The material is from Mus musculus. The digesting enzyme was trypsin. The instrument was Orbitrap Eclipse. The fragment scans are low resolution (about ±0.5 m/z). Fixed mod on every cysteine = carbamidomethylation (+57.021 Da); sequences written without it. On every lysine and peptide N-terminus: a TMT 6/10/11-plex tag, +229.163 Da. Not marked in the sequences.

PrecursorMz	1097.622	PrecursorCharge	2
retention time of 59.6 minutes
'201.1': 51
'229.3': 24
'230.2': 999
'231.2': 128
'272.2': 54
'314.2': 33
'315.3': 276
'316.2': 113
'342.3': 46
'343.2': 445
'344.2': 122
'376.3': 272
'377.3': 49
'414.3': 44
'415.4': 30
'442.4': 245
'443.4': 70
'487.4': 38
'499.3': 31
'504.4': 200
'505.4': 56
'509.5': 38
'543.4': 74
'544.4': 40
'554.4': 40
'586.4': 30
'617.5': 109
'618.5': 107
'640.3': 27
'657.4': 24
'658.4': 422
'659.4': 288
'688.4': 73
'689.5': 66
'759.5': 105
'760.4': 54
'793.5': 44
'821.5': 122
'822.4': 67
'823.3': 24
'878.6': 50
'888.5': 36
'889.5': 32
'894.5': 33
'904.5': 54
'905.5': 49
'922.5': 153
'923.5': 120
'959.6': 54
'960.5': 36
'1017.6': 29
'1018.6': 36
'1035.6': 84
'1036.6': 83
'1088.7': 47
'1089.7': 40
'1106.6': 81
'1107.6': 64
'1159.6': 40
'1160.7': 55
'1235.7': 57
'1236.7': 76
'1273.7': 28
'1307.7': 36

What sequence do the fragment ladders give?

The precursor at m/z 1097.622, charge 2+, has a neutral mass of 2193.229 Da.

y series | from C-terminus | start H2O + H+ (19.018):
y1 376.3: +357.3 = K(+229.16)
y2 504.4: +128.1 = Q
y3 617.5: +113.1 = L/I
y4 688.4: +70.9 = A
y5 759.5: +71.1 = A
y6 888.5: +129.0 = E
y7 959.6: +71.1 = A
y9 1159.6: +200.0 = a gap consistent with A + E, or L/I + S, or T + V
Delta mass, final y ion to intact peptide (MH+): 1034.6 = a gap (residues unknown)

The b ions, taken from the N-terminus, build up from a proton (1.007):
b1 343.2: +342.2 = L/I with the terminal +229.16
b2 442.4: +99.2 = V
b3 543.4: +101.0 = T
b4 658.4: +115.0 = D
b5 821.5: +163.1 = Y
b6 922.5: +101.0 = T
b7 1035.6: +113.1 = L/I
b8 1106.6: +71.0 = A
b9 1235.7: +129.1 = E

Matched to IVTDYTLAEAEAALQK, 2193.230 Da calc. The ladders do not distinguish L from I.

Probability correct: 0.99
Marked peaks:
376.3	y1 +K
504.4	y2 +Q
617.5	y3 +L
688.4	y4 +A
759.5	y5 +A
888.5	y6 +E
959.6	y7 +A
1159.6	y9 +AE
343.2	b1 +I
442.4	b2 +V
543.4	b3 +T
658.4	b4 +D
821.5	b5 +Y
922.5	b6 +T
1035.6	b7 +L
1106.6	b8 +A
1235.7	b9 +E
487.4	y2-NH3
904.5	b6-H2O
1017.6	b7-H2O
315.3	a1
414.3	a2
793.5	a5
894.5	a6
377.3	y1+i
443.4	b2+i
505.4	y2+i
760.4	y5+i
822.4	b5+i
960.5	y7+i
1107.6	b8+i